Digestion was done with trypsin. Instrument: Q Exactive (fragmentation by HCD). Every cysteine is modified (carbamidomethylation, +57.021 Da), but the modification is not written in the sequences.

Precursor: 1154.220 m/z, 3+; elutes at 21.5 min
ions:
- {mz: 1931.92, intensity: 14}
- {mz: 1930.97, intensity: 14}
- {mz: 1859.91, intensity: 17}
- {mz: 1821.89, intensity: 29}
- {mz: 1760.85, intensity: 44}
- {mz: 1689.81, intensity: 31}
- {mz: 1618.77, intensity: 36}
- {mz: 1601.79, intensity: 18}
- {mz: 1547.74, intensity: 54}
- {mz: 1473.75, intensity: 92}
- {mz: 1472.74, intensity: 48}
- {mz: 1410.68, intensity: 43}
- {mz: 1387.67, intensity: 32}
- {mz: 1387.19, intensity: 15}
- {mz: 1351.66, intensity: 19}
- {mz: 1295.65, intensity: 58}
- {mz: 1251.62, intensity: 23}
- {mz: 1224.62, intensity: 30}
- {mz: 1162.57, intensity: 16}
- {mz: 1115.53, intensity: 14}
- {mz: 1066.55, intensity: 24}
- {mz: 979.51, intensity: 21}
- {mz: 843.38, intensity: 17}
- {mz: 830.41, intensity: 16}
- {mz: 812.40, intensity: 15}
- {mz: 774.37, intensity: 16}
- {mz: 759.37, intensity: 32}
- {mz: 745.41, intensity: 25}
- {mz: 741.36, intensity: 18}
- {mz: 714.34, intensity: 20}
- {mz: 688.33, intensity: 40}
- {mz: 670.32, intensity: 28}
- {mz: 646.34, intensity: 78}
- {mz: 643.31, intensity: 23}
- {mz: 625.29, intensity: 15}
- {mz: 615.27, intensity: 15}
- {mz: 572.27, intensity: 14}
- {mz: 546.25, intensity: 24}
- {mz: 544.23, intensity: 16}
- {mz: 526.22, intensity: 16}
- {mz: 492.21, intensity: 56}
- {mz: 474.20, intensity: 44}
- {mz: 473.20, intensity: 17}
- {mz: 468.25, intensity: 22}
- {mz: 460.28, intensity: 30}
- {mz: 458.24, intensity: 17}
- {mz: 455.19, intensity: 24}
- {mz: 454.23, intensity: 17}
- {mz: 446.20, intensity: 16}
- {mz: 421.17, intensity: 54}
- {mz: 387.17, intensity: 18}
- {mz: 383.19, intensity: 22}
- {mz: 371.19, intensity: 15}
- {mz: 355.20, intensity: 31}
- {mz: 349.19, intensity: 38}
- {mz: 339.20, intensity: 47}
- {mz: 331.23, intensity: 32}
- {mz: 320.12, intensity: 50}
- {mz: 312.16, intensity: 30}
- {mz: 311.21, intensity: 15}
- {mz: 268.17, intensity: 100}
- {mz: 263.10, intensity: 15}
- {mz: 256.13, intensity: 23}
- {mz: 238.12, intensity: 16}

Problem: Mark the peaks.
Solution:
  331.23 y3 +LAK
  460.28 y4 +E
  646.34 y6 +GE
  745.41 y7 +V
  979.51 y9 +SF
  1066.55 y10 +S
  1224.62 y12 +GT
  1295.65 y13 +A
  1410.68 y14 +D
  1547.74 y15 +H
  774.37 y15++
  1618.77 y16 +A
  1689.81 y17 +A
  1760.85 y18 +A
  1859.91 y19 +V
  1930.97 y20 +A
  1251.62 y27++
  1351.66 y29++ +AE
  492.21 b5
  688.33 b7 +PV
  759.37 b8 +A
  830.41 b9 +A
  474.20 b5-H2O
  670.32 b7-H2O
  741.36 b8-H2O
  812.40 b9-H2O
  263.10 FD internal
  268.17 PVA internal
  312.16 DPV internal
  320.12 GFD internal
  339.20 PVAA internal
  371.19 VAAE internal
  383.19 DPVA internal
  421.17 TGFD internal
  468.25 PVAAE internal

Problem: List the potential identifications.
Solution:
1) ATGFDPVAAEGGSAAVEAVAAAHDAGTSSFVGEELAK 99%